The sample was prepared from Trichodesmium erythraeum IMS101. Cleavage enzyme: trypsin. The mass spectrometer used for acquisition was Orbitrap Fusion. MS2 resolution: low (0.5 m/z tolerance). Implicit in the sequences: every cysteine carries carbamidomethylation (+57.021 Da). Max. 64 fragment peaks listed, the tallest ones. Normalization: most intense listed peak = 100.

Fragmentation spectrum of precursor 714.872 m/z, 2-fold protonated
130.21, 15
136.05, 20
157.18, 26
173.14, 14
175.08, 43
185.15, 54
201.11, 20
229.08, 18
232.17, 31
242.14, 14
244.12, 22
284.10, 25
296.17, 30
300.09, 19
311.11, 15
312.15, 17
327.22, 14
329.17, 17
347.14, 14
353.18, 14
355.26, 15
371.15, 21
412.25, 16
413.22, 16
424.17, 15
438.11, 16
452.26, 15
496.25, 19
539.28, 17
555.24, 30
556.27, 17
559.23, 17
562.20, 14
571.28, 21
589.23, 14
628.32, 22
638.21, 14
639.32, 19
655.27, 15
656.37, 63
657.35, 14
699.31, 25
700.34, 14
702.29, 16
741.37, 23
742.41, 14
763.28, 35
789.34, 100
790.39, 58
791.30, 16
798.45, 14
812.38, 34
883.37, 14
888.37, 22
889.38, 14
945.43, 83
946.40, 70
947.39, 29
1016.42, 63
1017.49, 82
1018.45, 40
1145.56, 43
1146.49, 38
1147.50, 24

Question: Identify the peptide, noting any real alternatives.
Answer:
- LAVEAGVSFGWHR (confidence 99%)

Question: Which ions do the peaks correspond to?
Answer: 157.18 (a2) | 175.08 (y1) | 185.15 (b2) | 284.10 (b3) | 312.15 (y2) | 413.22 (b4) | 555.24 (y4) | 702.29 (y5) | 789.34 (y6) | 790.39 (y6 iso1) | 888.37 (y7) | 889.38 (y7 iso1) | 945.43 (y8) | 1016.42 (y9) | 1145.56 (y10) | 1146.49 (y10 iso1)